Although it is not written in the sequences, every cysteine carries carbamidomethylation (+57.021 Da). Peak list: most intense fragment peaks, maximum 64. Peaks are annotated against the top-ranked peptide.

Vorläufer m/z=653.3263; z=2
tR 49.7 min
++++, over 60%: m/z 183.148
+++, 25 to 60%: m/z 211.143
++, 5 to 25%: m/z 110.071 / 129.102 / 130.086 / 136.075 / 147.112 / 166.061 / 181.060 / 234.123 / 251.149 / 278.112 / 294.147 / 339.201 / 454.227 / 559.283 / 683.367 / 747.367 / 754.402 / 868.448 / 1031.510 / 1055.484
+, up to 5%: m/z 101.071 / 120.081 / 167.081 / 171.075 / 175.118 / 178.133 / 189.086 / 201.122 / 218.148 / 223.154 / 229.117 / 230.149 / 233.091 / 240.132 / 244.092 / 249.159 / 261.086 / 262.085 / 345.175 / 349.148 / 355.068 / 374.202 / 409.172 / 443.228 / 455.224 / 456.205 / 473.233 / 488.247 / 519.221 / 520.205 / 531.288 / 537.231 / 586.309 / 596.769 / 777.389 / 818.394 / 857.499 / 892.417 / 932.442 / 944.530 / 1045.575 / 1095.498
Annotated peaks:
y1 +K	147.11
y2 +M(ox)	294.15
y3 +D	409.17
y4 +Q	537.23
y6 +PI	747.37
y7 +A	818.39
y8 +N	932.44
y9 +Y	1095.50
b2 +PI	211.14
b3 +Y	374.20
b4 +N	488.25
b5 +A	559.28
y1-H2O	129.10
y1-NH3	130.09
y2-CH4SO	230.15
y3-CH4SO	345.18
y4-CH4SO	473.23
y4-H2O	519.22
y4-NH3	520.21
y6-CH4SO	683.37
y7-CH4SO	754.40
y8-CH4SO	868.45
y9-CH4SO	1031.51
a2	183.15
a5	531.29
int. QD	244.09
int. YN	278.11
int. PIQ	339.20
int. YNA	349.15
int. PIQD	454.23
imm(Q)	101.07
imm(Y)	136.08
Peptide call: PIYNAPIQDM(ox)K
Reliability: firm
Formula: C58H92N14O18S
Monoisotopic mass: 1304.6435 Da
Matched intensity: 71%
Bond coverage: 8 of 10
Neutral mass: 1304.638 Da
Order not shown by the fragments: P1-I2, P6-I7

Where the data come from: The digestion used trypsin. Spectra were recorded on Q Exactive using HCD fragmentation.